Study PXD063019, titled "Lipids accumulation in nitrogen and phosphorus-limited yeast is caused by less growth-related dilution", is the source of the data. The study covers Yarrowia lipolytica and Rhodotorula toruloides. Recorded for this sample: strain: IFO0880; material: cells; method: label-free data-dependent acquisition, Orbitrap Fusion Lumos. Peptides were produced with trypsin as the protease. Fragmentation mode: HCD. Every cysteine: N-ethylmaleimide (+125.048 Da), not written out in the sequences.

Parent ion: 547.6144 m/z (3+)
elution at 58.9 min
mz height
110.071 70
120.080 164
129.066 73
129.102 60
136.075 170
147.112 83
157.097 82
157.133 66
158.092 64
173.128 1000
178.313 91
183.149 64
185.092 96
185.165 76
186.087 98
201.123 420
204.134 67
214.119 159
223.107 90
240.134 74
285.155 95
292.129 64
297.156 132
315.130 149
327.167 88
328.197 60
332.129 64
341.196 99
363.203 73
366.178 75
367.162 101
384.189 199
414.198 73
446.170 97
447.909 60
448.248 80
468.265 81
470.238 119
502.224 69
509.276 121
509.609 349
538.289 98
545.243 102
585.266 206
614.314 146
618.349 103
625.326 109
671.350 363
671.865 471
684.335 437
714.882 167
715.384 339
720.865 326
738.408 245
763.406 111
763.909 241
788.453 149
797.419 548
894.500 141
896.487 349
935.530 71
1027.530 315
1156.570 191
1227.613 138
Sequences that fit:
- SLVNAEMVIVDEHGK [99%]
Molecular formula: C70H117N19O24S; Calculated mass: 1639.8240 Da; Precursor mass error: -1.6 ppm; Matched intensity: 50%; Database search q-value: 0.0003; Neutral mass: 1639.821 Da
Annotation: a2 = 173.128 | y7 = 797.419 | y6 = 684.335 | b2 = 201.123 | y8 = 896.487 | y13²⁺ = 720.865 | y9 = 1027.530 | y5 = 585.266 | y10 = 1156.570 | int. VN = 214.119 | int. NAE = 315.130 | b6 = 614.314 | y11 = 1227.613 | y4 = 470.238 | y3 = 341.196 | int. NA = 186.087 | int. NAEM = 446.170 | int. VNA = 285.155 | y1 = 147.112 | int. VNAE = 414.198 | H immonium = 110.071 | y2 = 204.134 | int. NA-CO = 158.092 | int. AEM = 332.129 | y1-H2O = 129.102